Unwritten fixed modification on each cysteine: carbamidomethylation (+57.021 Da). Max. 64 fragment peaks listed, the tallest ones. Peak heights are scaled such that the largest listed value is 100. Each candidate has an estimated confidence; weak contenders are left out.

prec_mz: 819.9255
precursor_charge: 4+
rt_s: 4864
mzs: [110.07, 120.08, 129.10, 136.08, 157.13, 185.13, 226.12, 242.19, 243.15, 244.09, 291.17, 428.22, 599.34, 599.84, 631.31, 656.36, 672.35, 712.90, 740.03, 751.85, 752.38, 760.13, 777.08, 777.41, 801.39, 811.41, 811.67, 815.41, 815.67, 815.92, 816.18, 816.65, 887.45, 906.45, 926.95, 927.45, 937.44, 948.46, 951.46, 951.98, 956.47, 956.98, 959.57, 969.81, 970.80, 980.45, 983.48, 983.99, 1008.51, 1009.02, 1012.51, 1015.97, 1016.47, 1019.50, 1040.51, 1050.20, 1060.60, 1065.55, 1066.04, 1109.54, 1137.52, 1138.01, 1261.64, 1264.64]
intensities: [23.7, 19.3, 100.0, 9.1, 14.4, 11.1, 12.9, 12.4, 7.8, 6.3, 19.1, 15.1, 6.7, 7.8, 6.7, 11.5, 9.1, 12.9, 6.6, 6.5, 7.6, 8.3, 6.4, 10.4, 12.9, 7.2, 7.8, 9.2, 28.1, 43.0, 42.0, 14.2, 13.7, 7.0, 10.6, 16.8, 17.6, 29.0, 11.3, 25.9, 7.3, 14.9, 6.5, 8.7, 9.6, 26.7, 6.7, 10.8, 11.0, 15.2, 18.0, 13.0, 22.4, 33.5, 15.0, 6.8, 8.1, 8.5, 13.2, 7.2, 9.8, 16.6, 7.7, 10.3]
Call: KIKVDEFVTHNLSFDEINKAFELMHSGK
Est. probability: 99%
Could also be: n/a
Molecular formula: C148H230N38O44S | Precursor mass error: +2.4 ppm | Taxon: Homo sapiens | Neutral mass: 3275.673 Da | Order not fixed by the main ion series: V4-V8, S13-D15, L23-M24, S26-K28
Fragment annotation: immonium H = 110.07, immonium F = 120.08, y1-H2O = 129.10, b2 = 242.19, internal NK = 243.15, y3 = 291.17, y4 = 428.22, b10++ = 599.34, b10++ isotope = 599.84, y11++ = 631.31, b11++ = 656.36, y6 = 672.35, b12++ = 712.90, y13++ = 752.38, b20+++ = 777.08, b20+++ isotope = 777.41, y7 = 801.39, precursor-H2O++++ = 815.41, precursor-NH3++++ = 815.67, precursor-NH3++++ isotope = 815.92, precursor-NH3++++ 2nd isotope = 816.18, b15++ = 887.45, y16++ = 926.95, y16++ isotope = 927.45, y8 = 948.46, b16++ = 951.98, b8 = 959.57, y25+++ = 969.81, y17++ = 983.48, y17++ isotope = 983.99, b17++ = 1008.51, b17++ isotope = 1009.02, y26+++ = 1012.51, y9 = 1019.50, y18++ = 1040.51, y27+++ = 1050.20, b9 = 1060.60, b18++ = 1065.55, b18++ isotope = 1066.04, y11 = 1261.64

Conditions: Sample: Homo sapiens. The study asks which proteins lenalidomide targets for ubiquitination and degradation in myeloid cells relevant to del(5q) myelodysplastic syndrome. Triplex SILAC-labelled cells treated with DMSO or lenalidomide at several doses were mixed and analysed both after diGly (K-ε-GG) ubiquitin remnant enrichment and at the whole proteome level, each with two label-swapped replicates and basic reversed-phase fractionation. Conditions of this sample: extract: whole proteome; method: triplex SILAC (light/medium/heavy), basic reversed-phase fractionation, Q Exactive; silac mix: light DMSO, medium lenalidomide 1 uM, heavy lenalidomide 10 uM; fraction: 05. Digestion: trypsin. Fragmentation was done with HCD.